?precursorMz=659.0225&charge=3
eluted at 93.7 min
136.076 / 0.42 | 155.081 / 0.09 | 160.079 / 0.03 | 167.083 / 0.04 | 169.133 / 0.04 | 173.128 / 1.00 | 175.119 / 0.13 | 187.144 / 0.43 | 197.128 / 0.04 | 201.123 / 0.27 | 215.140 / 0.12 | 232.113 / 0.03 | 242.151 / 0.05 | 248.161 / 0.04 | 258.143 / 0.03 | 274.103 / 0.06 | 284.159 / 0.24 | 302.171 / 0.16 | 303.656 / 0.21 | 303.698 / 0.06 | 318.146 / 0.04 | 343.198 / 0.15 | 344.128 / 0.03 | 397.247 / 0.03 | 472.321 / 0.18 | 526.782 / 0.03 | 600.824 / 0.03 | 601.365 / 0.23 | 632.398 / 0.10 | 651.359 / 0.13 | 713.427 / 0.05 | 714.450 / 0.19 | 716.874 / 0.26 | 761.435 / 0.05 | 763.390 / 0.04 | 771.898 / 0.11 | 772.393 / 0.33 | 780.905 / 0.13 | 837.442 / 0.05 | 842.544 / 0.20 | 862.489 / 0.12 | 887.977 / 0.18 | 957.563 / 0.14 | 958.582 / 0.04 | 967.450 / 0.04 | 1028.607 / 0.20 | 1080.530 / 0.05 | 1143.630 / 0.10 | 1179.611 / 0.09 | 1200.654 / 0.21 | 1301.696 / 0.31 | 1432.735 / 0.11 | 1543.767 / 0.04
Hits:
1. SITIQMTGDADKIEALIR	firm
Formula: C84H147N23O29S; Monoisotopic mass: 1974.0456 Da; Precursor mass error: +0.0 ppm; Share of listed intensity explained: 78%; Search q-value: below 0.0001; Protein match: Acetolactate synthase small subunit (ilvN, A0AAX1K0Z2); Protein positions: 120-137; Organism: Streptococcus mutans; Neutral mass: 1974.046 Da; Residues whose order the peaks leave open: S1-I2, A15-I17
Fragment annotation: a2 (173.128); y1 (175.119); internal IT-CO (187.144); internal IT-H2O (197.128); b2 (201.123); internal IT (215.140); internal IQ (242.151); internal TGD (274.103); b3-H2O (284.159); b3 (302.171); internal TIQ (343.198); b4-H2O (397.247); y4 (472.321); y11²⁺ (600.824); y5 (601.365); y12²⁺ (651.359); y6 (714.450); y13²⁺ (716.874); y14-H2O²⁺ (771.898); y14-NH3²⁺ (772.393); y14²⁺ (780.905); y15²⁺ (837.442); y7 (842.544); y16²⁺ (887.977); y8 (957.563); y9 (1028.607); y10 (1143.630); y11 (1200.654); y12 (1301.696); y13 (1432.735); y14-NH3 (1543.767)

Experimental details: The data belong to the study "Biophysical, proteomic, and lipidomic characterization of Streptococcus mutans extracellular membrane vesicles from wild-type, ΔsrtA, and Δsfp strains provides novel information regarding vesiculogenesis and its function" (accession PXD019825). This one is from Streptococcus mutans serotype C. Conditions of this sample: material: cytoplasmic membrane; medium: Terleckyj defined medium; genotype: wild type. Protease used: trypsin. Tandem mass spectra were obtained on Q Exactive HF.